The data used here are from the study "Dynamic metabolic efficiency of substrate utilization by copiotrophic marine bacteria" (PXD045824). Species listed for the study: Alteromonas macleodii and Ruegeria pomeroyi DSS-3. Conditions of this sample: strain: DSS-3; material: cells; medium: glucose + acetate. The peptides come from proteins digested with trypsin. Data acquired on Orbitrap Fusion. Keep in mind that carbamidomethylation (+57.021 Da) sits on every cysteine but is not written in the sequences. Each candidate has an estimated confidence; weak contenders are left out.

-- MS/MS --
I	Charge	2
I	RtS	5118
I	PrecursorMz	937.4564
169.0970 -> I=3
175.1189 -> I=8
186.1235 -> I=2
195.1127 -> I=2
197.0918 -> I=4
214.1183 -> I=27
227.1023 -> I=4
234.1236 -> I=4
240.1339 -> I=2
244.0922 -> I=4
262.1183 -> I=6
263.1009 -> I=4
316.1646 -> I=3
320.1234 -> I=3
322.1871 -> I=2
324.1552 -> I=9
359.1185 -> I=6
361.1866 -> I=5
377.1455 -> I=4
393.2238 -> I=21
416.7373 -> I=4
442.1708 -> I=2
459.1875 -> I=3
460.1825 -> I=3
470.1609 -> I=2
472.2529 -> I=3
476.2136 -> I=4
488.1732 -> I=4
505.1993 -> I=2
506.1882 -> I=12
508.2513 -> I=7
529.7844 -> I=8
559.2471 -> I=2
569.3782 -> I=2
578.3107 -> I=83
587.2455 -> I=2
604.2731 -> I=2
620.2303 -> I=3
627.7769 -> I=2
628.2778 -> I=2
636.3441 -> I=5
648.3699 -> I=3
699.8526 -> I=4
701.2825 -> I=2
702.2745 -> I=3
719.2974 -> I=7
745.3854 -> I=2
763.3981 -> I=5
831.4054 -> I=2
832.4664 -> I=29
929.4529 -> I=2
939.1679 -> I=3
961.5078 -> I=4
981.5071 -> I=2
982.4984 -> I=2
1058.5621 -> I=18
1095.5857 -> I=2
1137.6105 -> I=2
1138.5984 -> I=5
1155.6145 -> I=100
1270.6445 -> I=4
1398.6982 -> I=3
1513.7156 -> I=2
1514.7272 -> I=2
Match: VNFDGADPPEPVKDAFR
Estimated confidence: 99%
Mods: none
Theoretical neutral mass: 1872.9006 Da
Mass error: -1.3 ppm
Matched intensity: 85%
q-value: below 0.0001
Protein: Protein HflK (SPO1329, Q5LTT3)
Precursor neutral mass: 1872.898 Da
Fragment annotation: 1155.6145 = y10; 578.3107 = y10^2; 832.4664 = y7; 214.1183 = b2; 393.2238 = y3; 1058.5621 = y9; 324.1552 = PPE internal; 529.7844 = y9^2; 175.1189 = y1; 719.2974 = b7; 508.2513 = y4; 359.1185 = DGAD internal; 262.1183 = NF internal; 361.1866 = b3; 636.3441 = y5; 476.2136 = b4; 1270.6445 = y11; 227.1023 = PE internal; 244.0922 = DGA internal; 263.1009 = FD internal; 961.5078 = y8; 197.0918 = b2-17; 377.1455 = NFD internal; 234.1236 = NF-28 internal; 699.8526 = y13^2; 320.1234 = FDG internal; 1398.6982 = y13; 472.2529 = y8-18^2; 459.1875 = b4-17; 648.3699 = PPEPVK internal; 702.2745 = b7-17; 1137.6105 = y10-18; 1514.7272 = y14 13C; 604.2731 = b6; 1513.7156 = y14; 186.1235 = a2; 195.1127 = PP internal; 322.1871 = y2; 701.2825 = b7-18; 587.2455 = b6-17